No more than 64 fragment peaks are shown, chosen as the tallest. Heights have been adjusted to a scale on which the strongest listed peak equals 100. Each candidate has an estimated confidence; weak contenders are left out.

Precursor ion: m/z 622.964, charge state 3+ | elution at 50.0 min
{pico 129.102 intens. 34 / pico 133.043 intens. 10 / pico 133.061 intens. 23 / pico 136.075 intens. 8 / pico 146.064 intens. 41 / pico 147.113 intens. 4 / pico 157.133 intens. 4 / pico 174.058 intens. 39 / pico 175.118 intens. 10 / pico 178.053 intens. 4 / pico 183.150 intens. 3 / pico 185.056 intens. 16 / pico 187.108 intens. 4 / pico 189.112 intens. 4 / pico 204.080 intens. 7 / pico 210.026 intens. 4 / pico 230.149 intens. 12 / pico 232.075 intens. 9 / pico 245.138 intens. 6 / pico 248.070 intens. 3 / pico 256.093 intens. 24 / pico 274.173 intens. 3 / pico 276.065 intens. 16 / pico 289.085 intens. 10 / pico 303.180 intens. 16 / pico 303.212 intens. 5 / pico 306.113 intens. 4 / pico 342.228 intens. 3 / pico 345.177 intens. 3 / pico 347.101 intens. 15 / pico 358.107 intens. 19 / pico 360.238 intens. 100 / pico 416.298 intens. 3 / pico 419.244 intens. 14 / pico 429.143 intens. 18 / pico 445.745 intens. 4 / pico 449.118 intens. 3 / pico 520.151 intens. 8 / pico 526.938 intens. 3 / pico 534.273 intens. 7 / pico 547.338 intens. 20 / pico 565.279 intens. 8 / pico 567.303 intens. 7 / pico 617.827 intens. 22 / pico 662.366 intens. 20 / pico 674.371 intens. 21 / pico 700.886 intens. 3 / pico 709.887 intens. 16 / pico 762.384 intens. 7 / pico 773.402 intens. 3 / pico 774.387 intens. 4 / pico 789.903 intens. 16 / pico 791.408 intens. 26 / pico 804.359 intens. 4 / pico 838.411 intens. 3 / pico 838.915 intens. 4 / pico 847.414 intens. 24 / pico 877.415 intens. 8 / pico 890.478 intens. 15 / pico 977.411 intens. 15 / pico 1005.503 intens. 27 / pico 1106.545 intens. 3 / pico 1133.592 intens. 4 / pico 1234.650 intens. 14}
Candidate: (+42.01)-MDC(+57.02)AITKDVEDMLRK, near certain
Modified residues: acetylation on the N-terminus and carbamidomethylation on C3
Theoretical neutral mass: 1865.8685 Da
From protein: Calcium-binding protein A (cbpA, P42529)
Protein positions: 1-15
Order taken from the database: none
Fragment matches: 147.11 is y1; 303.21 is y2; 416.30 is y3; 547.34 is y4; 274.17 is y4^2; 662.37 is y5; 791.41 is y6; 890.48 is y7; 445.75 is y7^2; 1005.50 is y8; 1133.59 is y9; 567.30 is y9^2; 1234.65 is y10; 617.83 is y10^2; 674.37 is y11^2; 709.89 is y12^2; 789.90 is y13^2; 526.94 is y13^3; 847.41 is y14^2; 565.28 is y14^3; 174.06 is b1; 289.09 is b2; 449.12 is b3; 520.15 is b4; 977.41 is b8; 129.10 is y1-H2O; 773.40 is y6-H2O; 774.39 is y6-NH3; 700.89 is y12-H2O^2; 838.41 is y14-H2O^2; 146.06 is a1; 204.08 is internal-C(+57.02)A-CO; 230.15 is internal-TK; 232.08 is internal-C(+57.02)A; 248.07 is internal-DC(+57.02)-CO; 276.07 is internal-DC(+57.02); 345.18 is internal-TKD; 347.10 is internal-DC(+57.02)A; 133.04 is C(cam) immonium; 838.92 is y14-H2O^2 isotope

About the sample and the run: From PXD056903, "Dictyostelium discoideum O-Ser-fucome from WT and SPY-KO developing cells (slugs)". The sample material stems from Dictyostelium discoideum. Recorded for this sample: strain: AX3; genotype: wild type; treatment: immunoprecipitation with anti-O-Ser-fucose antibody; extract: anti-FOS immunoprecipitate. The protease here was trypsin. Spectra were acquired by HCD fragmentation; the instrument was Q Exactive Plus.